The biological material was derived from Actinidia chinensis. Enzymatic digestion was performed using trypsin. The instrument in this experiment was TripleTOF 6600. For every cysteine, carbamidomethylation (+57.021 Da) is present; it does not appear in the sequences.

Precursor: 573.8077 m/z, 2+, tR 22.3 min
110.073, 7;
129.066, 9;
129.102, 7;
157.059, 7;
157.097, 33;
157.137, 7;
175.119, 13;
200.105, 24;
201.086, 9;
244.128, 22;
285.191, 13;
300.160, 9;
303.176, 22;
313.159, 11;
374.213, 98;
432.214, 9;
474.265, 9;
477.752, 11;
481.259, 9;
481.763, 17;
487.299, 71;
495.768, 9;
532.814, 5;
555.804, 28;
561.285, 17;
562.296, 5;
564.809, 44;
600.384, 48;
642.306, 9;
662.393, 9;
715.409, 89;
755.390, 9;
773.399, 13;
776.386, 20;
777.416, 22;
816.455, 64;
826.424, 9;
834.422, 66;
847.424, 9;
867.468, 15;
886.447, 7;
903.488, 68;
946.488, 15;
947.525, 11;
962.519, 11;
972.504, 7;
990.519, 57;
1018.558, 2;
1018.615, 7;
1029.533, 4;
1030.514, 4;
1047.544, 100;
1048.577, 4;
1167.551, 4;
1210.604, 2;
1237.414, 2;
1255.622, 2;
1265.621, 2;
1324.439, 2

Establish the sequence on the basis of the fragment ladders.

Given a precursor m/z of 573.8077 and a charge of 2+, the neutral mass equals 1145.601 Da.

From the C-terminus, the y series, with water plus one proton (19.018) as its origin:
y1 175.119: +156.101 = R
y2 303.176: +128.057 = Q
y3 374.213: +71.037 = A
y4 487.299: +113.086 = L/I
y5 600.384: +113.085 = L/I
y6 715.409: +115.025 = D
y7 816.455: +101.046 = T
y8 903.488: +87.033 = S
y9 990.519: +87.031 = S
y10 1047.544: +57.025 = G
Interval from the last y ion to the full peptide (MH+): 99.06 = V

The b series goes from the N-terminus, and its starting value is a proton (1.007):
b? 157.097: +156.090 = possibly R, or G + V (order not shown)
b? 244.128: +87.031 = S
b? 432.214: +188.086 = possibly S + T (order not shown)
b? 773.399: +341.185 = a gap (residues unknown)
b? 972.504: +199.105 = possibly A + Q (order not shown)
Subtracting water and the last b ion from MH+: 156.09 = R

VGSSTDLIAQR is the matched peptide, and its calculated mass is 1145.604 Da. These steps cannot tell L from I.

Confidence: 0.99
Fragment assignments: y1 at 175.119, y2 at 303.176, y3 at 374.213, y4 at 487.299, y5 at 600.384, y6 at 715.409, y7 at 816.455, y8 at 903.488, y9 at 990.519, y9++ at 495.768, y10 at 1047.544, b2 at 157.097, b3 at 244.128, b5 at 432.214, b8 at 773.399, b10 at 972.504, y10-H2O at 1029.533, y10-NH3 at 1030.514, b7-H2O at 642.306, b8-H2O at 755.390, b9-H2O at 826.424, a2 at 129.102, parent-H2O++ at 564.809, AQ internal at 200.105